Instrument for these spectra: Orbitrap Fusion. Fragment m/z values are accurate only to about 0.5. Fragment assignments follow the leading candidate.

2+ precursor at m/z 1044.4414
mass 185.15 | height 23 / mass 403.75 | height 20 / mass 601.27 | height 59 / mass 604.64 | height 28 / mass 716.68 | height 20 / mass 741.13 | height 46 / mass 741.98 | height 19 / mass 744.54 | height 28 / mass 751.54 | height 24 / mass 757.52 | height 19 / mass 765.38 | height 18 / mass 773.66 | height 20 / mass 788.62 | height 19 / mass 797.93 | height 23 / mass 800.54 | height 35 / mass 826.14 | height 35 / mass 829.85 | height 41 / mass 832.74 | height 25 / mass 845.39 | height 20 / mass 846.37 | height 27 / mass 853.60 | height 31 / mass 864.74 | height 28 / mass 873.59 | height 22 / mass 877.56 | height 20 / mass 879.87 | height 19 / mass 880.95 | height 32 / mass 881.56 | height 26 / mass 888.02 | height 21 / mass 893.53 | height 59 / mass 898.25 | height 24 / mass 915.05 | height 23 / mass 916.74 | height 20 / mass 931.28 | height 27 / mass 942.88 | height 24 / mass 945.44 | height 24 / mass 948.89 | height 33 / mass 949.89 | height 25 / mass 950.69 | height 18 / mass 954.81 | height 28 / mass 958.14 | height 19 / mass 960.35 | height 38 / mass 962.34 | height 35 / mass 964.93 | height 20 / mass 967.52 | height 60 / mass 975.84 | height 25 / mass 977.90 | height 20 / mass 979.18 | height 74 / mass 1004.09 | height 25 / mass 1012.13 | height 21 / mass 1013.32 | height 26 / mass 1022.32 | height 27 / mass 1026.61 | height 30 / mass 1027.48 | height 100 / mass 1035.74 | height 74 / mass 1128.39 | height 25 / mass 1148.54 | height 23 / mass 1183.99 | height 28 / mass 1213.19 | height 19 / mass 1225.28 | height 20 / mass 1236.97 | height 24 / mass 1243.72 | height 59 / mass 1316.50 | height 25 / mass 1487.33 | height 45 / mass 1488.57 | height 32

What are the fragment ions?
185.15 [y1 +R[Label:13C(6)15N(4)]]; 601.27 [y5]; 845.39 [y7 +ED]; 960.35 [y8 +D]; 975.84 [y16^2]; 741.13 [b6]; 1128.39 [b9 +EEE]; 1487.33 [b12 +DED]; 888.02 [b15^2 +VST]; 1035.74 [prec-H2O^2]; 741.98 [b6 isotope]

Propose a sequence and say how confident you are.
HQGHR[Label:13C(6)15N(4)]DEEEDEDVSTER[Label:13C(6)15N(4)]
Reliability: 99%

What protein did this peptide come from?
Sarcoplasmic reticulum histidine-rich calcium-binding protein (HRC, P23327), residues 345 to 361.

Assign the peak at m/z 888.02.
m/z 888.02 is due to b15^2, that is, the first 15 residues (HQGHRDEEEDEDVST), charge 2+.

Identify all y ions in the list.
y1, y5, y7, y8 and y16.